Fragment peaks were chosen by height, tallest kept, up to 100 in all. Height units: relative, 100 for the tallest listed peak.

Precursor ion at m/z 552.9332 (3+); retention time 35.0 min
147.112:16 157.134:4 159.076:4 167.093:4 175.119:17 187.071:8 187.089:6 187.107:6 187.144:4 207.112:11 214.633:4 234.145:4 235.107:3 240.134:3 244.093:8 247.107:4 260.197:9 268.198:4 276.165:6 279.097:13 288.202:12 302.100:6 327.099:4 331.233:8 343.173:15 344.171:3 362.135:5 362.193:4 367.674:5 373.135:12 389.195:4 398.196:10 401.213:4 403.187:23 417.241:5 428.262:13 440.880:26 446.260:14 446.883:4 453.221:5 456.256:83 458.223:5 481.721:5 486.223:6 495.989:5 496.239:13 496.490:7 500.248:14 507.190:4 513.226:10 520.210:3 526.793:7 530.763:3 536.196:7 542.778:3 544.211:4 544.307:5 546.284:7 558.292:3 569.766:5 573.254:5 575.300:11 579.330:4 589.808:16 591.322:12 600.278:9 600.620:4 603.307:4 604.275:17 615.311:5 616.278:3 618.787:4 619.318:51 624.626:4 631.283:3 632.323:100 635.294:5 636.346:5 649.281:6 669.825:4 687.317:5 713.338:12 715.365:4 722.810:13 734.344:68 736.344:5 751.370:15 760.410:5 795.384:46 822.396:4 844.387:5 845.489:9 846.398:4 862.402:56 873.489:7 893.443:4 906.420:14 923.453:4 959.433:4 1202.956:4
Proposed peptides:
1. (+57.02)-REIYDQYGEDALK 65%
2. RE(+57.02)IYDQYGEDALK 5%
3. something unlisted 30%
The doubt is over which residue is modified.
Fragment matches, taking the likeliest candidate:
- y1, 147.11
- internal-GE-CO, 159.08
- internal-GE, 187.07
- internal-DQ, 244.09
- y2, 260.20
- internal-YD, 279.10
- internal-GED, 302.10
- y3, 331.23
- b2, 343.17
- b5++, 367.67
- internal-GEDA, 373.14
- y7-H2O++, 389.20
- y7++, 398.20
- a3, 428.26
- y4, 446.26
- y8-H2O++, 453.22
- b3, 456.26
- y5, 575.30
- a4, 591.32
- b4, 619.32
- y6, 632.32
- b5, 734.34
- y7, 795.38
- b6-H2O, 844.39
- b6, 862.40
- y8-NH3, 906.42
- y8, 923.45

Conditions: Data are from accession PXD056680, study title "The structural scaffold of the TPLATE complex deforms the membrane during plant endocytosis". In terms of species, the sample is from Arabidopsis thaliana. The protease here was trypsin.